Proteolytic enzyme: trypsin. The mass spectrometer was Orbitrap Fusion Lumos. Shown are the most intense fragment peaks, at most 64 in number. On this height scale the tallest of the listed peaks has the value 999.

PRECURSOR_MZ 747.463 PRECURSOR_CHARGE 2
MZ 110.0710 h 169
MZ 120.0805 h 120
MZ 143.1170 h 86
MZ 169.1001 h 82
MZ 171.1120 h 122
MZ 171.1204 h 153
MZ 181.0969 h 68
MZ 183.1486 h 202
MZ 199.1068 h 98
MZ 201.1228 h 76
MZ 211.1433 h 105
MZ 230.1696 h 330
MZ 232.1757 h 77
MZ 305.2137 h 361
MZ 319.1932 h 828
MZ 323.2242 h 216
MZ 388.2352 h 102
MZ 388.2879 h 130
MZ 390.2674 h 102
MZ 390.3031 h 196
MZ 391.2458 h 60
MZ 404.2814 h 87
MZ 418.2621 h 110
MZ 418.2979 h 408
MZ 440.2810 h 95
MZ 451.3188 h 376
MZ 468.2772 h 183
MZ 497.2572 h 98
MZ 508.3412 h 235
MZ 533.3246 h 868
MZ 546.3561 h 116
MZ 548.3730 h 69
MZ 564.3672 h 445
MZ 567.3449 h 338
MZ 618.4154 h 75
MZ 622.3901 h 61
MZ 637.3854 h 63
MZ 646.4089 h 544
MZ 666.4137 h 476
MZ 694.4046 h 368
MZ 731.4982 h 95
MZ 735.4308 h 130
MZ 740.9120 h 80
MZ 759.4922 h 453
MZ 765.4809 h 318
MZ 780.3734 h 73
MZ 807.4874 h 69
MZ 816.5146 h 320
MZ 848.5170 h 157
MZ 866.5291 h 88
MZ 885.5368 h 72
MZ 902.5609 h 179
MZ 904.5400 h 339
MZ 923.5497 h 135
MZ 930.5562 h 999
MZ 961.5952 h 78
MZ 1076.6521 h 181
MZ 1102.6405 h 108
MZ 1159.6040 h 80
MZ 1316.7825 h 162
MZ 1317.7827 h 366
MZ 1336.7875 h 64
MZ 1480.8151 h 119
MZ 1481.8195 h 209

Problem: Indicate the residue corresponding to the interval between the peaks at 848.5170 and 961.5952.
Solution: The observed gap, 113.0782, agrees with the residue mass of leucine or isoleucine (L/I), 113.0841.

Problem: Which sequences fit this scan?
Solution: (tmtpro)-LDLLGNP(ox)K(tmtpro), probable, 90%

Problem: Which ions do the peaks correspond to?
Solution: 930.5562 = b6, 533.3246 = b2, 646.4089 = b3, 759.4922 = b4, 564.3672 = y2, 418.2979 = b1, 451.3188 = y1, 305.2137 = cleaved tag, 816.5146 = b5, 390.3031 = a1, 902.5609 = a6, 848.5170 = y5, 735.4308 = y4, 546.3561 = y2-H2O, 731.4982 = a4, 961.5952 = y6, 618.4154 = a3